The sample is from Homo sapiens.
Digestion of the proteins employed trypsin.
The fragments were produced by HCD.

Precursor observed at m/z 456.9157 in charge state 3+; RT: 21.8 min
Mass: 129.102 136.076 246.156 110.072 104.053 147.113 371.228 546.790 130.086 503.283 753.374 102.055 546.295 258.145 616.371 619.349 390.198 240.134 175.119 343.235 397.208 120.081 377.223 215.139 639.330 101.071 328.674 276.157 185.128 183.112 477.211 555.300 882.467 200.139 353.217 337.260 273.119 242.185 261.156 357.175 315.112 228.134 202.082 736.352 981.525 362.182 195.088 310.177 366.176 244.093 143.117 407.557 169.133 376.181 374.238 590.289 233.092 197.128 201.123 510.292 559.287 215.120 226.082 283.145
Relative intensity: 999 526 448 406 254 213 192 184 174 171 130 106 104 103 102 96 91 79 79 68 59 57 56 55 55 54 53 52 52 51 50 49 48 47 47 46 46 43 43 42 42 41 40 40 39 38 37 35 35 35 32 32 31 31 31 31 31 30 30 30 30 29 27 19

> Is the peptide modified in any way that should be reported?
No modification to report.

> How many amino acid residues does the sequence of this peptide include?
11 residues long.

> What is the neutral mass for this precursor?
Multiplying (m/z − 1.00728) by 3 gives a neutral mass of 1367.725 Da.

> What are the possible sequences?
MKQVEHILNEK [firm]

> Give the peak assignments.
101.07 [imm(Q)], 102.06 [imm(E)], 104.05 [imm(M)], 110.07 [imm(H)], 129.10 [y1-H2O], 130.09 [y1-NH3], 147.11 [y1], 258.15 [y2-H2O], 276.16 [y2], 357.18 [internal QVE], 366.18 [internal VEH], 377.22 [y6^2+], 390.20 [y3], 503.28 [y4], 546.30 [y9-H2O^2+], 546.79 [y9-NH3^2+], 555.30 [y9^2+], 616.37 [y5], 619.35 [y10^2+], 736.35 [b6-NH3], 753.37 [b6], 882.47 [y7], 981.53 [y8]